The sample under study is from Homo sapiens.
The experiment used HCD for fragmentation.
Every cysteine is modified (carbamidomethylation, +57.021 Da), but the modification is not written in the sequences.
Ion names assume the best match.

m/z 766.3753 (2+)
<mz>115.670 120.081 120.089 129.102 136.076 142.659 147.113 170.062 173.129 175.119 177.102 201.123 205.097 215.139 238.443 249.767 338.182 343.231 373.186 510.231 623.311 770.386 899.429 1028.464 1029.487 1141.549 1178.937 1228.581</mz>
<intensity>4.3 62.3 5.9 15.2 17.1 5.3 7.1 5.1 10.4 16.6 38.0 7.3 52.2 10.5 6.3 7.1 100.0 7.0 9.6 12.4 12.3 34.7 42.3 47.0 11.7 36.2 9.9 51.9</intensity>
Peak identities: 120.081 = Imm-F | 136.076 = Imm-Y | 173.129 = internal SL-CO | 175.119 = y1 | 177.102 = a2 | 201.123 = internal SL | 205.097 = b2 | 338.182 = y2 | 373.186 = b4-H2O | 510.231 = y4 | 623.311 = y5 | 770.386 = y6 | 899.429 = y7 | 1028.464 = y8 | 1141.549 = y9 | 1228.581 = y10
Top candidate: GFVSLEEFLGDYR
Probability: 99%
PTMs: none
Error: +0.4 ppm
Cleavages seen: 10 of 12
Protein: Reticulocalbin-2 (RCN2, Q14257)
Organism: Homo sapiens
Order not shown by the fragments: G1-F2, G10-D11